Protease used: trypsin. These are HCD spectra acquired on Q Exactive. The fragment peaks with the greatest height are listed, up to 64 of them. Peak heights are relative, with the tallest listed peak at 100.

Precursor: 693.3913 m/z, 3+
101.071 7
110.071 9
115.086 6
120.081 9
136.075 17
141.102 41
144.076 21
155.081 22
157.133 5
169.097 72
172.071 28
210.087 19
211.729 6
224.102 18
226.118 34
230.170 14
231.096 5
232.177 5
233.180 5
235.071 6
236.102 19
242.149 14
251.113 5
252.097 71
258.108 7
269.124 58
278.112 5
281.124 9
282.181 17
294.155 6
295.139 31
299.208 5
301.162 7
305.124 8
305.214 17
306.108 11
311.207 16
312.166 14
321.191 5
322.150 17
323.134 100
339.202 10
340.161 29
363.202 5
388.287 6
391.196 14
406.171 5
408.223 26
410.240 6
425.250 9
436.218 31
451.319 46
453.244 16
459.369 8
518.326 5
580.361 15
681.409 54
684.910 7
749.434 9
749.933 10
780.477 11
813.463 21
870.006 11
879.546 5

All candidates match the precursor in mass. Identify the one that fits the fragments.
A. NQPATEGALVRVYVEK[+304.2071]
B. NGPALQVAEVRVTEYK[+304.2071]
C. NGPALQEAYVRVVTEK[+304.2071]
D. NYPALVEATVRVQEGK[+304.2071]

Result: C, NGPALQEAYVRVVTEK[+304.2071].

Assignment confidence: 0.99
Fragment ions:
323.134: b4-NH3
169.097: PA internal
252.097: b3-NH3
269.124: b3
681.409: y3
451.319: y1
141.102: PA-CO internal
226.118: GPA internal
436.218: b5-NH3
340.161: b4
172.071: b2
155.081: GP internal
144.076: a2
813.463: y11^2
305.214: whole tag
282.181: PAL internal
136.075: imm. Y
322.150: b4-H2O
453.244: b5
580.361: y2
312.166: a4
242.149: LQ internal
780.477: y4
870.006: y12^2
749.933: y10^2 13C
339.202: GPAL internal
425.250: a5
749.434: y10^2
101.071: imm. Q
684.910: y9^2
258.108: QE internal
410.240: PALQ internal
251.113: b3-H2O
879.546: y5
518.326: y6^2
231.096: TE internal